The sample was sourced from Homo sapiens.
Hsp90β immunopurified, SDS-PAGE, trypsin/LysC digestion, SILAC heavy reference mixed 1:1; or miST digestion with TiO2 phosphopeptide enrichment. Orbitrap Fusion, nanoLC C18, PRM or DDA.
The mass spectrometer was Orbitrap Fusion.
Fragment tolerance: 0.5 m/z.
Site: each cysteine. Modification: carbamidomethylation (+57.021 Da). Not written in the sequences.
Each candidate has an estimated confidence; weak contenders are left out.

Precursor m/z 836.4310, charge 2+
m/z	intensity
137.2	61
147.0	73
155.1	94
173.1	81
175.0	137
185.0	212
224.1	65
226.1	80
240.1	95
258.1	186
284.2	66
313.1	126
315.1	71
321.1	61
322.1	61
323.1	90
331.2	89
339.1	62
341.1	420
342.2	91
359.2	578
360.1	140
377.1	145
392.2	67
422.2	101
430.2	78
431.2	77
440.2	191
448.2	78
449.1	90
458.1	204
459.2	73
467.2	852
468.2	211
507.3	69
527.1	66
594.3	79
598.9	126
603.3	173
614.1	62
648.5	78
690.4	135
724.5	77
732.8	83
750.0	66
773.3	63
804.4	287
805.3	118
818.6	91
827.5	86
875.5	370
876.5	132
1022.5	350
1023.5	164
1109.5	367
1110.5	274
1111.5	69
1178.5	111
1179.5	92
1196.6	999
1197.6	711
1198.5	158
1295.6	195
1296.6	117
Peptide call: SSTTVSSFANSK[Label:13C(6)15N(2)]PGSAK[Label:13C(6)15N(2)], probability 0.99
Calculated monoisotopic mass: 1670.8446 Da
Mass error: +1.7 ppm
Protein's organism: Homo sapiens
Observed mass: 1670.847 Da
Stretches of unproven order: P13-G14
Matched peaks:
137.2	61	y1-H2O+
147.0	73	a2+
155.1	94	y1+
173.1	81	unknown
175.0	137	b2+
185.0	212	unknown
224.1	65	unknown
226.1	80	y2+
240.1	95	unknown
258.1	186	b3-H2O+
284.2	66	unknown
313.1	126	y3+
315.1	71	unknown
321.1	61	unknown
322.1	61	unknown
323.1	90	unknown
331.2	89	unknown
339.1	62	unknown
341.1	420	unknown
342.2	91	unknown
359.2	578	b4-H2O+
360.1	140	b4-H2O+ iso1
377.1	145	b4+
392.2	67	unknown
422.2	101	unknown
430.2	78	unknown
431.2	77	unknown
440.2	191	unknown
448.2	78	a5+
449.1	90	unknown
458.1	204	b5-H2O+
459.2	73	unknown
467.2	852	y5+
468.2	211	y5+ iso1
507.3	69	unknown
527.1	66	unknown
594.3	79	unknown
598.9	126	y12++
603.3	173	y6+
614.1	62	unknown
648.5	78	y13++
690.4	135	y7+
724.5	77	unknown
732.8	83	unknown
750.0	66	unknown
773.3	63	unknown
804.4	287	y8+
805.3	118	y8+ iso1
818.6	91	unknown
827.5	86	precursor-H2O++
875.5	370	y9+
876.5	132	y9+ iso1
1022.5	350	y10+
1023.5	164	y10+ iso1
1109.5	367	y11+
1110.5	274	y11+ iso1
1111.5	69	unknown
1178.5	111	y12-H2O+
1179.5	92	y12-H2O+ iso1
1196.6	999	y12+
1197.6	711	y12+ iso1
1198.5	158	unknown
1295.6	195	y13+
1296.6	117	y13+ iso1